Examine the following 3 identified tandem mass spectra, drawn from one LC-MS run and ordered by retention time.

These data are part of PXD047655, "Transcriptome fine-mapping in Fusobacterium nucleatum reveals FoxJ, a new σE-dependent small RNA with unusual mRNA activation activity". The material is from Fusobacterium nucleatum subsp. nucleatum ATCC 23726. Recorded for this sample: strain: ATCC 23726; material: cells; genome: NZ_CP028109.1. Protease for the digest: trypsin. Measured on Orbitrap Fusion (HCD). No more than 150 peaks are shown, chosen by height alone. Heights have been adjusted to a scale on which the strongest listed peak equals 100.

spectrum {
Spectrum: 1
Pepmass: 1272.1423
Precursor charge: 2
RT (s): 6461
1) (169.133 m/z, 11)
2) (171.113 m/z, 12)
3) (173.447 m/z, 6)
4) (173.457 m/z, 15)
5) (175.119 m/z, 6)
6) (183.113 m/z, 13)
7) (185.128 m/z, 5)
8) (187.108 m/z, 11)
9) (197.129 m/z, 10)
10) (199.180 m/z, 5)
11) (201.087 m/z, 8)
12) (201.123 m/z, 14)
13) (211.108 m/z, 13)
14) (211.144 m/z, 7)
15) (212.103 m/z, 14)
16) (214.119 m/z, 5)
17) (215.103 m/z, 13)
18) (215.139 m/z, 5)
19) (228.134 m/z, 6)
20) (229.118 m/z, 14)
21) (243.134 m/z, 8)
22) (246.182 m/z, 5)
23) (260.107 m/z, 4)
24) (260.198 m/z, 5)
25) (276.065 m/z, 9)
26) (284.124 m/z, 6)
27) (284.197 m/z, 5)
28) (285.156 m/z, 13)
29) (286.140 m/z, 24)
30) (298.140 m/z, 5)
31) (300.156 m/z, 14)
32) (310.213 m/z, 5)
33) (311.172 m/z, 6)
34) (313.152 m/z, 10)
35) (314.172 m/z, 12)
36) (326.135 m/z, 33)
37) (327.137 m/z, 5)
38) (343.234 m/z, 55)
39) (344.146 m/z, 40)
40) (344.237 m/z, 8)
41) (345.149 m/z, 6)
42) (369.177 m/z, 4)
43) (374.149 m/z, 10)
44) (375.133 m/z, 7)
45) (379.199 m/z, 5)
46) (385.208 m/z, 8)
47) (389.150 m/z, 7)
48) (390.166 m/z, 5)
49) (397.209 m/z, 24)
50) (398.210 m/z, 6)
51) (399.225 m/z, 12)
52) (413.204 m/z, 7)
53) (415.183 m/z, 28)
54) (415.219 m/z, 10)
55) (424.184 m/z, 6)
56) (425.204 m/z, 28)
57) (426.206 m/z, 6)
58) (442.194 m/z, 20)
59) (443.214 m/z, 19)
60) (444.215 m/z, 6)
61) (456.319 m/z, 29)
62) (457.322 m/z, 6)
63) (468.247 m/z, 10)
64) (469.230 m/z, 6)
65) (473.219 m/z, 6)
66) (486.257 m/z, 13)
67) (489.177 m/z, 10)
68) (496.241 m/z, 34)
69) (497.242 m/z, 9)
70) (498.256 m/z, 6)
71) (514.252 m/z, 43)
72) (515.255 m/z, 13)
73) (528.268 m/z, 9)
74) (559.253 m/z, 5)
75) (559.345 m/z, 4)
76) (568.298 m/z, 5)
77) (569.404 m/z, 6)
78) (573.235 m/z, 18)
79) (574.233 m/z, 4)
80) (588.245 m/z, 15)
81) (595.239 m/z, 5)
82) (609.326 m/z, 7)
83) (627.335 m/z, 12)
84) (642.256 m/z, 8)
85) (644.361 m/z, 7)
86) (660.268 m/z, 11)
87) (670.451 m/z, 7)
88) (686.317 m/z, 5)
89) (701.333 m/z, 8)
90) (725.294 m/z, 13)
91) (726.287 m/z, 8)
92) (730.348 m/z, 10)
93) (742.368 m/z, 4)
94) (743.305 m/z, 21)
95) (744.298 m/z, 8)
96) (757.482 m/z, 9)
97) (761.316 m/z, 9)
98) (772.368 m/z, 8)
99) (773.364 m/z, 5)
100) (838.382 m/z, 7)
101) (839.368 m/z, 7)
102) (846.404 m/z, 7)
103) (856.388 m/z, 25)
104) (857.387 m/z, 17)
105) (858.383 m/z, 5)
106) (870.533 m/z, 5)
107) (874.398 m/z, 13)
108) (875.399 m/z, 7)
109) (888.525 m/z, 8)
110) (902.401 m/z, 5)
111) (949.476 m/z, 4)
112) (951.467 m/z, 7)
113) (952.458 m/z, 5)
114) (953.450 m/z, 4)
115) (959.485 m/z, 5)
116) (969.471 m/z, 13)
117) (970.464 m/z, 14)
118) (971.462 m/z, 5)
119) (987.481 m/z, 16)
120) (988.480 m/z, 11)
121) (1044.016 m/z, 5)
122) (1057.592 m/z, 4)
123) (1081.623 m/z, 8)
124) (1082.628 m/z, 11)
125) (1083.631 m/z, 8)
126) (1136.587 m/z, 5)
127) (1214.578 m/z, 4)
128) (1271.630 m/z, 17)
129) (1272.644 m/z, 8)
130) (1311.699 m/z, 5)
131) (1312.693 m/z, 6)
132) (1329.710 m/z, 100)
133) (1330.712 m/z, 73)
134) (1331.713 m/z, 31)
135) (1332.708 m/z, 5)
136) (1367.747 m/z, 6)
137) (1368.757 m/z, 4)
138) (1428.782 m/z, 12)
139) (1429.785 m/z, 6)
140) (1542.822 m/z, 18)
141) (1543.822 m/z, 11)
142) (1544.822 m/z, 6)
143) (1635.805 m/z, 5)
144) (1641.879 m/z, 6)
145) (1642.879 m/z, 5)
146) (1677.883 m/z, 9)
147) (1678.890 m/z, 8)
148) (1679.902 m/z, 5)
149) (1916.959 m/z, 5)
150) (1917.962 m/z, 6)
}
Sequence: EVDVAIN[+0.9840]C[+57.0215]VNVPNTEMSTILPVK
Certainty: 0.98
Mods: deamidation on N7 and carbamidomethylation on C8
Elemental formula: C109H183N27O38S2
Calculated mass: 2542.2659 Da
Backbone bonds with an ion: 17 of 22
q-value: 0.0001
Fragment assignments:
y_2	246.182
y_3	343.234
y_4	456.319
y_5	569.404
y_6	670.451
y_7	757.482
y_8	888.525
y_12	1329.710
y_13	1428.782
y_14	1542.822
y_15	1641.879
y_17	1916.959
b_2	229.118
b_3	344.146
b_4	443.214
b_5	514.252
b_6	627.335
b_7	742.368
b_8	902.401
b_11	1214.578
y_12-H2O	1311.699
y_12-NH3	1312.693
b_2-H2O	211.108
b_3-H2O	326.135
b_4-H2O	425.204
b_5-H2O	496.241
b_6-H2O	609.326
a_2	201.123
a_4	415.219
a_5	486.257
a_8	874.398
internal VP-CO	169.133
internal VA	171.113
internal AI	185.128
internal VD-CO	187.108
internal VP	197.129
internal LP	211.144
internal PN	212.103
internal VN	214.119
internal VD	215.103
internal TI	215.139
internal C[+57.0215]V	260.107
internal N[+0.9840]C[+57.0215]	276.065
internal VAI	284.197
internal DVA	286.140
internal AIN[+0.9840]	300.156
internal LPV	310.213
internal NVP	311.172
internal PNT	313.152
internal VDV	314.172
internal C[+57.0215]VN	374.149
internal N[+0.9840]C[+57.0215]V	375.133
internal VDVA	385.208
internal IN[+0.9840]C[+57.0215]	389.150
internal DVAI	399.225
internal PNTE	442.194
internal C[+57.0215]VNV	473.219
internal N[+0.9840]C[+57.0215]VN	489.177
internal PNTEM	573.235
internal PNTEMS	660.268
b_3-H2O iso1	327.137
y_3 iso1	344.237
b_3 iso1	345.149
b_4-H2O iso1	426.206
b_4 iso1	444.215
y_4 iso1	457.322
b_5-H2O iso1	497.242
b_5 iso1	515.255
a_8 iso1	875.399
y_12 iso1	1330.712
y_12 iso2	1331.713
y_12 iso3	1332.708
y_13 iso1	1429.785
y_14 iso1	1543.822
y_14 iso2	1544.822
y_15 iso1	1642.879
y_17 iso1	1917.962

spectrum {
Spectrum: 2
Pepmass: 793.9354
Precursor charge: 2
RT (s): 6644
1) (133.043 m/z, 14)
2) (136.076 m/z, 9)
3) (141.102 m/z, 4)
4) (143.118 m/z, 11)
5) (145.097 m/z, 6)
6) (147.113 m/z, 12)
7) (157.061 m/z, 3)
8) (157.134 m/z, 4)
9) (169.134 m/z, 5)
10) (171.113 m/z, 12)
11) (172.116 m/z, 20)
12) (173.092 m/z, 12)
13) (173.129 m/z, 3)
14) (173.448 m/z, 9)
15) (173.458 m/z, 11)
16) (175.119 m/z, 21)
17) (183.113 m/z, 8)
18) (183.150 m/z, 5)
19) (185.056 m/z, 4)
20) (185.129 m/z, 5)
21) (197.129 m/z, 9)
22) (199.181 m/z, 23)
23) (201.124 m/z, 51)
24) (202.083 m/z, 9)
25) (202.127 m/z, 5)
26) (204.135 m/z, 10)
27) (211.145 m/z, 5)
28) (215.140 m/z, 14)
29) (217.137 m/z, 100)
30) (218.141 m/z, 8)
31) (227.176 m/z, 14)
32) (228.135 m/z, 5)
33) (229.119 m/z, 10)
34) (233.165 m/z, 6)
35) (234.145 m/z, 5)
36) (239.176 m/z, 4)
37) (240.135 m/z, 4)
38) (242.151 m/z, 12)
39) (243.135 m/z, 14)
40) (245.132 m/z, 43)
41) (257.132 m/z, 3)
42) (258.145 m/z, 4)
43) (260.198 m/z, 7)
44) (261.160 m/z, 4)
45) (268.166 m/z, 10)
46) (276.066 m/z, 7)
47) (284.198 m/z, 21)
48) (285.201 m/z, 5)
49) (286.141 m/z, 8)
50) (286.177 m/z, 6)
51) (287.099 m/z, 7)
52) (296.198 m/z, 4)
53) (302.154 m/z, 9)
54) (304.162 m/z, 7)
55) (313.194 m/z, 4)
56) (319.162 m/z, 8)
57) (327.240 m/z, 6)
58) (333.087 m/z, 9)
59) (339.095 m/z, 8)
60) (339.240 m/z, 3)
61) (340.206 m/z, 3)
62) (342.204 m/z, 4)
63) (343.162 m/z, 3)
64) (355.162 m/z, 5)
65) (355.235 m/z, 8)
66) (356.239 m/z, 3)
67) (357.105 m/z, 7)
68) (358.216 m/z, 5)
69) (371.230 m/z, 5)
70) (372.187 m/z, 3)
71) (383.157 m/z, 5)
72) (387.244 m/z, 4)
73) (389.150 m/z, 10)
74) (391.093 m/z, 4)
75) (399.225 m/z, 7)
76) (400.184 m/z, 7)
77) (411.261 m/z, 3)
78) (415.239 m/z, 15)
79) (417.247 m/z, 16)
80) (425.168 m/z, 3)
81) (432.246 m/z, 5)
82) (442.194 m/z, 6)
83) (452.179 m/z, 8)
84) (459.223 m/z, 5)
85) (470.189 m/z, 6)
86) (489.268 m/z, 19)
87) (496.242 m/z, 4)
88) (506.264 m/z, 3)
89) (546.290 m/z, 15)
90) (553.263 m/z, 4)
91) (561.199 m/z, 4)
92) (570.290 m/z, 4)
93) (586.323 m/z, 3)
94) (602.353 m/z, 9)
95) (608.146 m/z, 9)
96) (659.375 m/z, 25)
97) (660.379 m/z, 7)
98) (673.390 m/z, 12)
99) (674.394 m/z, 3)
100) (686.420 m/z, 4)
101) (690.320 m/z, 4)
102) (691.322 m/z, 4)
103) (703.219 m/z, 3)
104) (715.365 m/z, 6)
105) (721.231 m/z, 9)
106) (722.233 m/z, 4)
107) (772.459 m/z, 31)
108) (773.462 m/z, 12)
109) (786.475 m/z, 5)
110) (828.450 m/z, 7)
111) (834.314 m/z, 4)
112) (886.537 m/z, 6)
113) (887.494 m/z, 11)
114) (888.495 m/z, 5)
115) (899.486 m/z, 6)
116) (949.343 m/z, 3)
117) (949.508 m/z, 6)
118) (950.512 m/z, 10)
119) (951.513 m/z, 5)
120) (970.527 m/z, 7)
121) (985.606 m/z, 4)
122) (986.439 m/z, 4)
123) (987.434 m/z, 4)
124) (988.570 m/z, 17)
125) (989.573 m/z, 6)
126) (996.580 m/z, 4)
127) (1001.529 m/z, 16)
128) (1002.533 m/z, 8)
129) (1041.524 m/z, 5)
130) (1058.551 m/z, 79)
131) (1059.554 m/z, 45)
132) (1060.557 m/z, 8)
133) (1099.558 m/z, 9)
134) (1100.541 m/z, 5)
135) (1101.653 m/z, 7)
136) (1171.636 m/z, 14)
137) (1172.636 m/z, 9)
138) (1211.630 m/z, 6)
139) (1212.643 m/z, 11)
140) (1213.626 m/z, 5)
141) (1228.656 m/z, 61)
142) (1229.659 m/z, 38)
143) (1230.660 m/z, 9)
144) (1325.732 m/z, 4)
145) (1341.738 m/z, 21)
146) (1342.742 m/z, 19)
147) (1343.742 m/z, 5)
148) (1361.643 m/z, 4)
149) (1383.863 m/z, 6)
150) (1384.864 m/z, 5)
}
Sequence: MIIGIGNDIIEIER with an M+1 precursor
Certainty: 0.99
Mods: none
Elemental formula: C69H120N18O22S
Calculated mass: 1584.8545 Da
Backbone bonds with an ion: 12 of 13
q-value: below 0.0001
Fragment assignments:
y_1	175.119
y_2	304.162
y_3	417.247
y_4	546.290
y_5	659.375
y_6	772.459
y_7	887.494
y_8	1001.529
y_9	1058.551
y_10	1171.636
y_10(2+)	586.323
y_11	1228.656
y_12	1341.738
b_2	245.132
b_3	358.216
b_4	415.239
y_9-NH3	1041.524
y_11-NH3	1211.630
b_3-H2O	340.206
a_2	217.137
a_4	387.244
internal IG-CO	143.118
internal IG	171.113
internal II-CO	199.181
internal DI-CO	201.124
internal IE-CO	215.140
internal II	227.176
internal GIG	228.135
internal DI	229.119
internal IE	243.135
internal IIG	284.198
internal GND	287.099
internal DII	342.204
internal NDI	343.162
internal IGND	400.184
internal DI-CO iso1	202.127
a_2 iso1	218.141
internal IIG iso1	285.201
y_5 iso1	660.379
y_6 iso1	773.462
y_7 iso1	888.495
y_8 iso1	1002.533
y_9 iso1	1059.554
y_9 iso2	1060.557
y_10 iso1	1172.636
y_11-NH3 iso1	1212.643
y_11 iso1	1229.659
y_11 iso2	1230.660
y_12 iso1	1342.742
y_12 iso2	1343.742

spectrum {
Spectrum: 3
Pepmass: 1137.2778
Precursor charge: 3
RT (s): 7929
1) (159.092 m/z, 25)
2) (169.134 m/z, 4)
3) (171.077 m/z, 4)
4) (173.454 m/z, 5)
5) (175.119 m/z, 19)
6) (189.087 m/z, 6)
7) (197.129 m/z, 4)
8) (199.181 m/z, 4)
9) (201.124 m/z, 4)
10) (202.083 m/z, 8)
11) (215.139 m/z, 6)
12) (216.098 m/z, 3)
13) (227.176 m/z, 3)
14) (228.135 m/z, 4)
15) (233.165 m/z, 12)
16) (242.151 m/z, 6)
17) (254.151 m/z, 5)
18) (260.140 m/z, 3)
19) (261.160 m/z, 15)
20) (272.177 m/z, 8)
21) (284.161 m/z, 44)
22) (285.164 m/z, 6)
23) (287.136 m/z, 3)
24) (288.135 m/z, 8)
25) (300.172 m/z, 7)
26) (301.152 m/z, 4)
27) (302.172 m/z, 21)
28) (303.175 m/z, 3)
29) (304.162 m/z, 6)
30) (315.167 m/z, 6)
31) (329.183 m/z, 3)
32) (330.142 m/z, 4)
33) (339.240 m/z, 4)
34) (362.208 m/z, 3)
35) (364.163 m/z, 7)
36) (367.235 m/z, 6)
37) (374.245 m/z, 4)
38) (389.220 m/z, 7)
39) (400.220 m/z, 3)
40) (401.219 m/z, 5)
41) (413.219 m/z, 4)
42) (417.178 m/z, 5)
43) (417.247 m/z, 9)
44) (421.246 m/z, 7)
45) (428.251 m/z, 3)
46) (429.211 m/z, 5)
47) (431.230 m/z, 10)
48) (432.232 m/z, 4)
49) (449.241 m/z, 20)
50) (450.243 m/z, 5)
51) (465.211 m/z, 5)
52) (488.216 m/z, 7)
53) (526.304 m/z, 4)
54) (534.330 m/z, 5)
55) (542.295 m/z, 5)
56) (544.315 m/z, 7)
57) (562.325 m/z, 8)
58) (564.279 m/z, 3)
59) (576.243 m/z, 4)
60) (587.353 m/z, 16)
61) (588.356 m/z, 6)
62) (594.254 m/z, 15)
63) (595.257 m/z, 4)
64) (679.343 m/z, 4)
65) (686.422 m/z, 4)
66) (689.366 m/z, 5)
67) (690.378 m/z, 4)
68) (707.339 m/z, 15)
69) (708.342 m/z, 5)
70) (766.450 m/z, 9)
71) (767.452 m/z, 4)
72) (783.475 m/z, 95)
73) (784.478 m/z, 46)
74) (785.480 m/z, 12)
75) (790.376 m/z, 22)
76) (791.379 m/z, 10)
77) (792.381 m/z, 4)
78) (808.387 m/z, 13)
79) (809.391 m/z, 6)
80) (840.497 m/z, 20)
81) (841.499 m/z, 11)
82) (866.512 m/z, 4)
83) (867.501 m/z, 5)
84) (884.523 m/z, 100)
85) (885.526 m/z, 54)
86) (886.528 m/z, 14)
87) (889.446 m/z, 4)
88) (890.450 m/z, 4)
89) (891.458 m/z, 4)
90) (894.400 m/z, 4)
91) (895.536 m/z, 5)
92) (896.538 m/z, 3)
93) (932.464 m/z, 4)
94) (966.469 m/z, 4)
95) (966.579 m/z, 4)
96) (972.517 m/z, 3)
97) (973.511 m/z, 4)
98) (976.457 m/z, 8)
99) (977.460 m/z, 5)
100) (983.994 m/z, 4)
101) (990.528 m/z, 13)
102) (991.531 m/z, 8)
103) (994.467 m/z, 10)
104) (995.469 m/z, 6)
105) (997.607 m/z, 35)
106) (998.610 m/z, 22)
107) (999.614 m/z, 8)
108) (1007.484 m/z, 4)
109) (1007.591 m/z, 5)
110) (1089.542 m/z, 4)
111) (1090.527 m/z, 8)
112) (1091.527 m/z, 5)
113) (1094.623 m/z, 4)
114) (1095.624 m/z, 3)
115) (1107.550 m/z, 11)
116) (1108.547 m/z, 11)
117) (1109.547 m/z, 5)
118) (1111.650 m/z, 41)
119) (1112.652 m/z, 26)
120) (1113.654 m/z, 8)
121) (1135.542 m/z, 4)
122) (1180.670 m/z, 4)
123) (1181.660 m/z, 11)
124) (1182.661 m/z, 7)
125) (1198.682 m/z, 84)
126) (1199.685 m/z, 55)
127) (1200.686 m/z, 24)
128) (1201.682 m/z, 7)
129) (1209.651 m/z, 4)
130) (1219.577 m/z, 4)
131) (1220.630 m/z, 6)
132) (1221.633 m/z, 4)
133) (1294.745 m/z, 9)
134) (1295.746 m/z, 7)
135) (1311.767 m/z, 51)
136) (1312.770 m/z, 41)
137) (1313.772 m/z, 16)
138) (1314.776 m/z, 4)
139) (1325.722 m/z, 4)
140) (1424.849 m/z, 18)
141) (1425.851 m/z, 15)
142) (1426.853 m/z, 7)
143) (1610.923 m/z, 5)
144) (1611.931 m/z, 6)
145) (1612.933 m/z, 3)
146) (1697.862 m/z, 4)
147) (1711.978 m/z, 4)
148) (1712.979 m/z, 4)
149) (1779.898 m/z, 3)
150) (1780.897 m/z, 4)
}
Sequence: STIFLQSNVPEHTELTWLLSNITPVGLLER with an M+2 precursor
Certainty: 0.85
Lower-ranked matches: STIFLQSN[+0.9840]VPEHTELTWLLSNITPVGLLER with an M+1 precursor 0.10
The extra dalton could be deamidation or an isotope peak.
Mods: none
Elemental formula: C155H247N39O47
Calculated mass: 3406.8137 Da
Backbone bonds with an ion: 19 of 29
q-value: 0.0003
Fragment assignments (top candidate):
y_1	175.119
y_2	304.162
y_3	417.247
y_5	587.353
y_6	686.422
y_7	783.475
y_8	884.523
y_9	997.607
y_10	1111.650
y_11	1198.682
y_12	1311.767
y_13	1424.849
y_14	1610.923
y_15	1711.978
y_21(2+)	1209.651
b_2	189.087
b_3	302.172
b_4	449.241
b_5	562.325
b_9	990.528
y_2-NH3	287.136
y_3-NH3	400.220
y_7-NH3	766.450
y_8-H2O	866.512
y_8-NH3	867.501
y_10-NH3	1094.623
y_11-H2O	1180.670
y_11-NH3	1181.660
y_12-NH3	1294.745
b_2-H2O	171.077
b_3-H2O	284.161
b_4-H2O	431.230
b_5-H2O	544.315
b_9-H2O	972.517
b_16-H2O	1779.898
a_4	421.246
a_5	534.330
internal VP-CO	169.134
internal VP	197.129
internal LL-CO	199.181
internal LS	201.124
internal SN	202.083
internal TI	215.139
internal QS	216.098
internal LL	227.176
internal NI	228.135
internal IF-CO	233.165
internal LQ	242.151
internal PVG	254.151
internal TW-CO	260.140
internal IF	261.160
internal WL-CO	272.177
internal TW	288.135
internal WL	300.172
internal SNV	301.152
internal LSN	315.167
internal LQS	329.183
internal QSN	330.142
internal TIF	362.208
internal PEH	364.163
internal PVGL	367.235
internal IFL	374.245
internal FLQ	389.220
internal LTW	401.219
internal LLSN	428.251
internal QSNV	429.211
internal PEHT	465.211
internal PEHTE	594.254
internal PEHTEL	707.339
Imm-W	159.092
b_3-H2O iso1	285.164
b_3 iso1	303.175
b_4-H2O iso1	432.232
b_4 iso1	450.243
y_5 iso1	588.356
internal PEHTE iso1	595.257
internal PEHTEL iso1	708.342
y_7-NH3 iso1	767.452
y_7 iso1	784.478
y_7 iso2	785.480
y_8 iso1	885.526
y_8 iso2	886.528
b_9 iso1	991.531
y_9 iso1	998.610
y_9 iso2	999.614
y_10-NH3 iso1	1095.624
y_10 iso1	1112.652
y_10 iso2	1113.654
y_11-NH3 iso1	1182.661
y_11 iso1	1199.685
y_11 iso2	1200.686
y_11 iso3	1201.682
y_12-NH3 iso1	1295.746
y_12 iso1	1312.770
y_12 iso2	1313.772
y_12 iso3	1314.776
y_13 iso1	1425.851
y_13 iso2	1426.853
y_14 iso1	1611.931
y_14 iso2	1612.933
y_15 iso1	1712.979
b_16-H2O iso1	1780.897